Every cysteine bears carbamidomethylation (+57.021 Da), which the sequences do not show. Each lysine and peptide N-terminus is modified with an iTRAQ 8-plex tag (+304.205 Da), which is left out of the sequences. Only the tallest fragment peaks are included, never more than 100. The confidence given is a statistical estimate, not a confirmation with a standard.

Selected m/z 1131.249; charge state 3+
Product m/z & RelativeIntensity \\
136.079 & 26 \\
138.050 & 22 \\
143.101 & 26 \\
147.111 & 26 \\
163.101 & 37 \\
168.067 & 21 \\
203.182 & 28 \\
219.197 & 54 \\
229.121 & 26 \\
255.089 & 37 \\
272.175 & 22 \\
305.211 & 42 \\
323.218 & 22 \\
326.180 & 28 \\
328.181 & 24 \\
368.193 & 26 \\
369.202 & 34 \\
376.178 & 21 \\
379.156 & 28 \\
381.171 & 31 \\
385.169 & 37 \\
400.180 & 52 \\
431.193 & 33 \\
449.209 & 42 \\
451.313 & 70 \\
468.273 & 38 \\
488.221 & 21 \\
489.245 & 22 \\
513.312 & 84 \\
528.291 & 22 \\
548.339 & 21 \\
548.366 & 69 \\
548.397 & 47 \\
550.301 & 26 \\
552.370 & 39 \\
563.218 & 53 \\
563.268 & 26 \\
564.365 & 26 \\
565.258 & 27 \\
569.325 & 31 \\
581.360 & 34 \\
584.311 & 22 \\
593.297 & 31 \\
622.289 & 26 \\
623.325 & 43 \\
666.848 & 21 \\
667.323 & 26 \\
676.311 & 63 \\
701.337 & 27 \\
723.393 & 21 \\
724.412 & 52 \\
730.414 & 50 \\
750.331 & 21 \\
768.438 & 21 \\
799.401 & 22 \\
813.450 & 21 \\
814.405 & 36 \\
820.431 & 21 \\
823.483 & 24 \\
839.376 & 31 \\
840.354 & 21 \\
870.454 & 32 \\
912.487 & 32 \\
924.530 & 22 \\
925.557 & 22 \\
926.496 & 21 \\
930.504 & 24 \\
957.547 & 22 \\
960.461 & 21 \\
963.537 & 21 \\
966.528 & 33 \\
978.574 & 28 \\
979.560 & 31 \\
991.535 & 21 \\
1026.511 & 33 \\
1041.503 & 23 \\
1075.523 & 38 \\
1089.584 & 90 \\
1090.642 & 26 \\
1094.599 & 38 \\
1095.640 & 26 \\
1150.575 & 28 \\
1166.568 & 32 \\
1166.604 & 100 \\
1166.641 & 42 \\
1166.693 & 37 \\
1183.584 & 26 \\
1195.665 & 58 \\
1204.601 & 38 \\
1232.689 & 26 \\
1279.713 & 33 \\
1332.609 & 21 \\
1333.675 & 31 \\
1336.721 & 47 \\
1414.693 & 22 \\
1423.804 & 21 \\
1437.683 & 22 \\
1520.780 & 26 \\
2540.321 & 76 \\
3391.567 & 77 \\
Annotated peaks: y1 451.313 | y2 552.370 | y4 724.412 | y5 823.483 | y6 924.530 | y8 1094.599 | y9 1195.665 | y11 1423.804 | b1 468.273 | b2 569.325 | b4 813.450 | y14-NH3 2+ 870.454 | imm Y 136.079 | cleaved tag 305.211
Candidates, best first:
#1 YTPFSTNSAGASFYGLDITGITVGDTK (0.90)
Theoretical neutral mass: 3390.7445 Da
Bond coverage: 11 of 26
From protein: Peptidase A1 domain-containing protein (Ahy_A01g004687, A0A445EWU3)
Location: 324-350
Species: Arachis hypogaea
Stretches of unproven order: P3-F4, S5-L16, D17-I18, G20-I21, G24-D25

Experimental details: Sampled organism(s): Arachis hypogaea. Sample details: run type: fraction series; material: shell; extract: high-pH reversed-phase peptide fraction; itraq channels: mixed treatment conditions. Peptides were generated by digestion with trypsin. MS used: TripleTOF 5600.